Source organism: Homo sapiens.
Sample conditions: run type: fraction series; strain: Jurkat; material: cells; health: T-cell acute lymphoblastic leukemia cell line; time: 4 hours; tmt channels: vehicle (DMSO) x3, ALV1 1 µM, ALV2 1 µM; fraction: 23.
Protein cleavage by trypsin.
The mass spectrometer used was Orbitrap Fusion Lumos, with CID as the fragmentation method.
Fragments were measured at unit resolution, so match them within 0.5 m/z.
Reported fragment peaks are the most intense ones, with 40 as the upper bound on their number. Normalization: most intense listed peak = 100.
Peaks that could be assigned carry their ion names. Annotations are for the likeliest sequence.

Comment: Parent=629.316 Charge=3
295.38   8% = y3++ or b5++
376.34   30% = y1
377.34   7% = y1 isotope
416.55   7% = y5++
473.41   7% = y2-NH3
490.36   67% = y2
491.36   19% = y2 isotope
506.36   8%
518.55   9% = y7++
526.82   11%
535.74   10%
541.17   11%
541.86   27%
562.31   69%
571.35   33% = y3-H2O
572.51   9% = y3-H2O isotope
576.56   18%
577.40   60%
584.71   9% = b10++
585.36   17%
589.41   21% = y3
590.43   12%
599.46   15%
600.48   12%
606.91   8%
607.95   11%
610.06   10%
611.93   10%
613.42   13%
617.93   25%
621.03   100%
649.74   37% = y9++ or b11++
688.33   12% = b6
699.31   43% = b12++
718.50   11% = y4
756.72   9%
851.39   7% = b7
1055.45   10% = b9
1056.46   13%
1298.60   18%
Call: NEGC[Carbamidomethyl]QVYGFLEVNK[TMT6plex] 99%
Modified residues: carbamidomethylation on C4 and a TMT 6/10/11-plex tag on K14
Chemical formula: C80[13C]4H129N20[15N]O26S
Monoisotopic mass: 1884.9243 Da
Bond coverage: 7 of 13
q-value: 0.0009
Protein: Endoplasmic reticulum-Golgi intermediate compartment protein 3 (ERGIC3, Q9Y282)
Protein positions: 196-209
Observed mass: 1884.926 Da
Residues the ladder does not order: N1-V6, G8-F9